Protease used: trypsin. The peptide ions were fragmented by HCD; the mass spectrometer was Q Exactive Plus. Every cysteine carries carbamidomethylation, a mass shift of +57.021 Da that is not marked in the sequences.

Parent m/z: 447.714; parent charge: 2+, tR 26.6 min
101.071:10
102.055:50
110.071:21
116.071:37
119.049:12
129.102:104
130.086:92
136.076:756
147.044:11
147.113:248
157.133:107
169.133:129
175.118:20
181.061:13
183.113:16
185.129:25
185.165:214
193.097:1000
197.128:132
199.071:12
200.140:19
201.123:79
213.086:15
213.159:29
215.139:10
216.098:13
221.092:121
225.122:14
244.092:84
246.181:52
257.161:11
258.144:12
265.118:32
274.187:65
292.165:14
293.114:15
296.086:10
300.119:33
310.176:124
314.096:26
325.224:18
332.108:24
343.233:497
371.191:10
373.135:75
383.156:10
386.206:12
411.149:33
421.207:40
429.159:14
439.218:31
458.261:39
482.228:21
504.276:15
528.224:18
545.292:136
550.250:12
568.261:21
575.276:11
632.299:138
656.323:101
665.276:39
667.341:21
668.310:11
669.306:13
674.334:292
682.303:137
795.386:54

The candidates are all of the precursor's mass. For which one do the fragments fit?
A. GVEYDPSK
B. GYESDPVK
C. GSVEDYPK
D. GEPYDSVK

The answer is B. The b and y ions that match come to 1 for A, 7 for B, 1 for C and 2 for D.

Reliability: secure
Ion assignments: {"147.113": "y1", "246.181": "y2", "343.233": "y3", "458.261": "y4", "545.292": "y5", "674.334": "y6", "221.092": "b2", "129.102": "y1-H2O", "130.086": "y1-NH3", "325.224": "y3-H2O", "656.323": "y6-H2O", "193.097": "a2", "169.133": "int. PV-CO", "197.128": "int. PV", "213.086": "int. DP", "265.118": "int. YE-CO", "293.114": "int. YE", "300.119": "int. SDP", "314.096": "int. ESD-H2O", "332.108": "int. ESD", "429.159": "int. ESDP", "102.055": "imm E", "136.076": "imm Y"}
Apparently also in the isolation window: VINEEYK (2+, m/z 447.73): b2 213.159, y2 310.176, y3 439.218, y4 568.261, y5 682.303, y6 795.386